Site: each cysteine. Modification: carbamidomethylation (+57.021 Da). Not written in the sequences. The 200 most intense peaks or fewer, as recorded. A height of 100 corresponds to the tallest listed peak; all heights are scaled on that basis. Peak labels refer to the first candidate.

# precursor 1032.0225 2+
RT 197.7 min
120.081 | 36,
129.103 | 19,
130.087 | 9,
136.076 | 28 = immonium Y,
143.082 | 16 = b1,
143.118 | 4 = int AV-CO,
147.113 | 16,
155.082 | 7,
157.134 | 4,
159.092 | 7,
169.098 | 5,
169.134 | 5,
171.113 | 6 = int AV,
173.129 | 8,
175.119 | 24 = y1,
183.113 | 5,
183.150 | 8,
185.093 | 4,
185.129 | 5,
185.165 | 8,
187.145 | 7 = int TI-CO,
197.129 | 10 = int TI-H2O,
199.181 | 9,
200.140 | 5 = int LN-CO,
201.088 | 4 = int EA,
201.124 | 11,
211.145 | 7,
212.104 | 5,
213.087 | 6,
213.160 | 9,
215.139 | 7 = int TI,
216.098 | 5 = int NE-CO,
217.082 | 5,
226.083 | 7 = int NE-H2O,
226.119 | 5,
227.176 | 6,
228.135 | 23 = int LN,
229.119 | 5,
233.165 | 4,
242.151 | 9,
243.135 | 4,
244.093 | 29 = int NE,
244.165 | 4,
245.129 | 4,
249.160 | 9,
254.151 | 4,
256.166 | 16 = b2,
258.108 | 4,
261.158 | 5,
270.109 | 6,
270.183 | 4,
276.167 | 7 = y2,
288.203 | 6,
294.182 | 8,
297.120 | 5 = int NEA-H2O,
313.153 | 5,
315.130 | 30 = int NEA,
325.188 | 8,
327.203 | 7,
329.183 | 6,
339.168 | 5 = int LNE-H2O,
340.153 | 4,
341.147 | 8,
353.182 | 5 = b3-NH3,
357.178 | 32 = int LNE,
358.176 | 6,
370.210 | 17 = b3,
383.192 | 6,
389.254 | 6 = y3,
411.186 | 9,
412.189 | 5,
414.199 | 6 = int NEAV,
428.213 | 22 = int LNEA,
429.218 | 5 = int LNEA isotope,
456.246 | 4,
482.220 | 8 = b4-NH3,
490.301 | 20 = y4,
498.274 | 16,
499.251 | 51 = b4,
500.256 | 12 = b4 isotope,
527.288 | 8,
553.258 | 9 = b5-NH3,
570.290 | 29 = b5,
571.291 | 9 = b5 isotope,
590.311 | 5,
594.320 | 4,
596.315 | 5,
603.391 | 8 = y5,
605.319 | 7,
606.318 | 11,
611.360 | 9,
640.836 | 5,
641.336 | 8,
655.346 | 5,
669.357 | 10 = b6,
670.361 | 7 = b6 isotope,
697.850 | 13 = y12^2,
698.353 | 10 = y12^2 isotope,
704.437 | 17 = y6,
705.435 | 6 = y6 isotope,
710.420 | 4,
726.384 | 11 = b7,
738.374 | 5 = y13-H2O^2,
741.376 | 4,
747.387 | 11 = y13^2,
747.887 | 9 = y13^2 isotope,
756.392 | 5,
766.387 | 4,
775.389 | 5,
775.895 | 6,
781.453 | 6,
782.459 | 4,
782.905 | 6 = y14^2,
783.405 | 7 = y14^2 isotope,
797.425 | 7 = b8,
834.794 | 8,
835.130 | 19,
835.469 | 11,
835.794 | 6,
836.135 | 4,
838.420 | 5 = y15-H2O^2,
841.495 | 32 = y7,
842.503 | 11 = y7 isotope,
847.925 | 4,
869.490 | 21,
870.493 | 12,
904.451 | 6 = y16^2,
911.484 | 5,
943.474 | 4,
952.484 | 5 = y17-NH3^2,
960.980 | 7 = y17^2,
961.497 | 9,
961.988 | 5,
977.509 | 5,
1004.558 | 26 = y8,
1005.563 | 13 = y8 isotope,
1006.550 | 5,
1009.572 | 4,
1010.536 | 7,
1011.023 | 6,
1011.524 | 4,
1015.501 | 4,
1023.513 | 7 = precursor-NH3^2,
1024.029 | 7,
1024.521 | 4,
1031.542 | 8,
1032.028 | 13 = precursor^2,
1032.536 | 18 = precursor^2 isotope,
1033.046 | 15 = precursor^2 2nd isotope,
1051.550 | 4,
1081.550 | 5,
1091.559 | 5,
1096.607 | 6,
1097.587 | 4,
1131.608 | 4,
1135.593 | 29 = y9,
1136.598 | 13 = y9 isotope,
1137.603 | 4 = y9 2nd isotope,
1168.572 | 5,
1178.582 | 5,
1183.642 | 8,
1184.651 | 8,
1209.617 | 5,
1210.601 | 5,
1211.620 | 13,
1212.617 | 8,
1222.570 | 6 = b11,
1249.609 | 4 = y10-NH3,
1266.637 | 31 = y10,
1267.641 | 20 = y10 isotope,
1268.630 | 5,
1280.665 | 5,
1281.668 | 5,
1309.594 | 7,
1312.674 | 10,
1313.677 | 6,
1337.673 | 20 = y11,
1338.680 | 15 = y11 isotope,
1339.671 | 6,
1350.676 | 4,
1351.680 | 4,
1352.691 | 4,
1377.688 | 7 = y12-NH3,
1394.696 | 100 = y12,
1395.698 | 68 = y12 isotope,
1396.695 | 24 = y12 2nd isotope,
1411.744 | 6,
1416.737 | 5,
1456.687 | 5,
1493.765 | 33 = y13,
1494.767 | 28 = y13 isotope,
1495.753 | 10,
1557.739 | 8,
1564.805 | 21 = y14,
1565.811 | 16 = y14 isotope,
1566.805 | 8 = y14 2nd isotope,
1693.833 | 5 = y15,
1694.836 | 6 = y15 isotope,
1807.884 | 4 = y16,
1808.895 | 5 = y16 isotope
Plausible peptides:
1. [+43.0058]-VLNEAVGAMMYHTITLTR - 0.99
Modifications: carbamylation on the N-terminus | Share of listed intensity explained: 60% | Bonds covered: 17 of 17 | Source protein: C-terminal-binding protein 2 (CTBP2, P56545) | Residues: 72-89 | Species: Homo sapiens
Likely interfering peptide: RTGPAATTLPDGAAAESLVESSEVAVIGFFK, 3+, precursor 1031.20. Ions: 147.113 [y1] | 294.182 [y2] | 498.274 [y4] | 611.360 [y5] | 869.490 [b9] | 1009.572 [y9] | 1096.607 [y10] | 1183.642 [y11] | 1280.665 [b14] | 1312.674 [y12] | 1411.744 [y13]

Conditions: The biological material was derived from Homo sapiens. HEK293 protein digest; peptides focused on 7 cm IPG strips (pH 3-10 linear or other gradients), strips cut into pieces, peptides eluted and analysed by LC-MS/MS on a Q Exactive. Sample details: run type: fraction series; strain: HEK293; material: cells; dose: 250 µg peptide; fraction: 04. The digesting enzyme was trypsin. MS/MS fragmentation: HCD.